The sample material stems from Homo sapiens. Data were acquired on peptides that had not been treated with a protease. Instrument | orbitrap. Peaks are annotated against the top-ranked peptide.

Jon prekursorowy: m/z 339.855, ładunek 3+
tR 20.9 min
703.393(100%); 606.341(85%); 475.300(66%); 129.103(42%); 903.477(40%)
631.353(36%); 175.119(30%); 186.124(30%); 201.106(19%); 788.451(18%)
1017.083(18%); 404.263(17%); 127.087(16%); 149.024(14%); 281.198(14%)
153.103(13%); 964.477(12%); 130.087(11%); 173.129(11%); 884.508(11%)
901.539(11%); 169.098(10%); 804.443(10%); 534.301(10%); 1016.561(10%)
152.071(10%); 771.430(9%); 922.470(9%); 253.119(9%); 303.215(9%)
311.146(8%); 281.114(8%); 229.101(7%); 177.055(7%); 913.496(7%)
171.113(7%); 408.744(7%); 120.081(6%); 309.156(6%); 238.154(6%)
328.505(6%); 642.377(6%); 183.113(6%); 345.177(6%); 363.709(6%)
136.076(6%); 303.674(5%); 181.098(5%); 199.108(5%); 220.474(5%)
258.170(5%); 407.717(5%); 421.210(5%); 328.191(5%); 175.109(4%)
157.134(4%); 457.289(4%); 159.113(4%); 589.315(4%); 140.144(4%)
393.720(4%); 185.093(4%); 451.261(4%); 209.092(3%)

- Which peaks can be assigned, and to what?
  175.119 y1 +R | 303.215 y2 +K | 404.263 y3 +T | 475.300 y4 +A | 238.154 y4²⁺ | 606.341 y5 +M | 303.674 y5²⁺ | 703.393 y6 +P | 804.443 y7 +T | 457.289 y4-H2O | 589.315 y5-NH3 | 393.720 y7-H2O²⁺ | 186.124 a2 | 171.113 internal TP-CO | 181.098 internal TP-H2O | 199.108 internal TP | 201.106 internal PM-CO | 229.101 internal PM

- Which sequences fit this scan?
  NVTPMATKR (confidence 0.99)

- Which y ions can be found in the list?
  y1, y2, y3, y4, y5, y6 and y7.

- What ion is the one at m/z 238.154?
  The peak at m/z 238.154 is the ion y4²⁺, which here means the last 4 residues (ATKR), charge 2+.

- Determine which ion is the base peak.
  m/z 703.393 is due to y6, that is, the last 6 residues (PMATKR), charge 1+.